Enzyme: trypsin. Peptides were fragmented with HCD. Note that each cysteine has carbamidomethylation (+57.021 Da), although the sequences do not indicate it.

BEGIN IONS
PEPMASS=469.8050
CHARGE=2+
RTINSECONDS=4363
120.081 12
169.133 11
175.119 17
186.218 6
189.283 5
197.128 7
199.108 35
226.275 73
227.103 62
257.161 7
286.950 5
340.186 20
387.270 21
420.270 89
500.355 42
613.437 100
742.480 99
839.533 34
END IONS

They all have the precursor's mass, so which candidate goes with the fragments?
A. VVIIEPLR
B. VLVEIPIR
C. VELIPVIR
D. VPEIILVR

D, namely VPEIILVR. In terms of matched b and y ions, the counts are 3 for A, 3 for B, 4 for C and 8 for D.

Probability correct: 0.99
Annotation:
* 175.119 = y1
* 387.270 = y3
* 500.355 = y4
* 613.437 = y5
* 742.480 = y6
* 839.533 = y7
* 420.270 = y7++
* 197.128 = b2
* 257.161 = y2-NH3
* 169.133 = a2
* 199.108 = internal PE-CO
* 227.103 = internal PE
* 340.186 = internal PEI